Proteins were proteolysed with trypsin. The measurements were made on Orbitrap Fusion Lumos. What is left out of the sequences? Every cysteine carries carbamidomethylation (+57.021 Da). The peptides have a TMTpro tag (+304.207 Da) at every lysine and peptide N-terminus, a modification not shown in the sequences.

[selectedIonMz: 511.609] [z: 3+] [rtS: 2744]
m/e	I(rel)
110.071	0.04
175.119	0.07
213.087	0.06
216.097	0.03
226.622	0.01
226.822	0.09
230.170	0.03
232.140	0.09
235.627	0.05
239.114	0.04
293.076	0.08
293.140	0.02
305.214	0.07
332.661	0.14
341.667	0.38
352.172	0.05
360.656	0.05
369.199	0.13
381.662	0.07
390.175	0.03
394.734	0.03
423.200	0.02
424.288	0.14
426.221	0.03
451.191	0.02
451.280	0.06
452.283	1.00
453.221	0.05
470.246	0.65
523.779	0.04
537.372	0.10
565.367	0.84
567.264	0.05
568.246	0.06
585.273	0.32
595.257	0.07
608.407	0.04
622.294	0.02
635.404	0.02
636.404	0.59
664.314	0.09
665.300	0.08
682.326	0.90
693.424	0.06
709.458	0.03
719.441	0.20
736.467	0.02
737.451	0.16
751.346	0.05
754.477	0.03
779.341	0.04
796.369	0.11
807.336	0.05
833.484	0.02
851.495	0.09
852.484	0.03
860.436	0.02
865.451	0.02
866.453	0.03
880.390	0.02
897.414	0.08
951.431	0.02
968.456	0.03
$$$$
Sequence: FIATNPDTHGR (0.99)
Mods: only the fixed ones
Calculated monoisotopic mass: 1531.8068 Da
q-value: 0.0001
Residues the ladder does not order: none
Fragment assignments: 175.119 = y1, 232.140 = y2, 369.199 = y3, 470.246 = y4, 235.627 = y4++, 585.273 = y5, 293.140 = y5++, 682.326 = y6, 341.667 = y6++, 796.369 = y7, 897.414 = y8, 968.456 = y9, 452.283 = b1, 565.367 = b2, 636.404 = b3, 737.451 = b4, 851.495 = b5, 352.172 = y3-NH3, 453.221 = y4-NH3, 226.622 = y4-H2O++, 567.264 = y5-H2O, 568.246 = y5-NH3, 664.314 = y6-H2O, 665.300 = y6-NH3, 332.661 = y6-H2O++, 779.341 = y7-NH3, 390.175 = y7-NH3++, 880.390 = y8-NH3, 951.431 = y9-NH3, 719.441 = b4-H2O, 833.484 = b5-H2O, 424.288 = a1, 537.372 = a2, 608.407 = a3, 709.458 = a4, 213.087 = int PD, 216.097 = int TN, 239.114 = int TH, 451.191 = int PDTH, 110.071 = imm. H, 305.214 = intact tag